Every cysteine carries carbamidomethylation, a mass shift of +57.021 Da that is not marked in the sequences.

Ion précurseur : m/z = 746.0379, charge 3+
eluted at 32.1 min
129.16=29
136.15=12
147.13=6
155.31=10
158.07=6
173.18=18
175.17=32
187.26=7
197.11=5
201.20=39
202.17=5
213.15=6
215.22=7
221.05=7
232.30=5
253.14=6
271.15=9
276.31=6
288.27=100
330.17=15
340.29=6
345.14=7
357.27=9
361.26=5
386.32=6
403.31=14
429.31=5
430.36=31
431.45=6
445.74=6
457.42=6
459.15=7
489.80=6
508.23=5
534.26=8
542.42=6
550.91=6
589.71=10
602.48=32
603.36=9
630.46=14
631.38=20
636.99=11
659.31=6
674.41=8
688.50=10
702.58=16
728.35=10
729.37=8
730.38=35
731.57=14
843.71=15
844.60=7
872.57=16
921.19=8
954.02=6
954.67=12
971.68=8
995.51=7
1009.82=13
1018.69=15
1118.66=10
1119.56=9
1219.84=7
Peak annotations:
136.15: immonium Y
158.07: y1-NH3
173.18: a2
175.17: y1
187.26: y3²⁺
201.20: b2
330.17: b3
430.36: y4
431.45: y4+i
534.26: y14³⁺
602.48: y6
603.36: y6+i
674.41: y12²⁺
730.38: y7
731.57: y7+i
843.71: y8
844.60: y8+i
872.57: y16²⁺
954.02: y17²⁺
971.68: y9
1018.69: y18²⁺
1118.66: y10 or b10
1219.84: y11
Possible identities:
  AEEYGSHDKTFQIKGDGVVR	secure, 99%
Modified residues: none
Elemental formula: C97H150N28O33
Calculated monoisotopic mass: 2235.0920 Da
Precursor error: -0.1 ppm
Backbone bonds with an ion: 13 of 19
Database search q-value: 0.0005
Observed mass: 2235.092 Da

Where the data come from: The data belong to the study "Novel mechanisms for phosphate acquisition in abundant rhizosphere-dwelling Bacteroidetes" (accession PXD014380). The sample material stems from Flavobacterium sp. 316. Experimental condition: strain: DSM2064 (UW101); treatment: phosphate replete; dose: 1.4 mM KH2PO4; medium: Minimal A medium with glucose. The enzyme used for digestion was trypsin. Tandem mass spectra were obtained on Orbitrap Fusion ETD. Expect fragment mass errors of up to 0.5 m/z.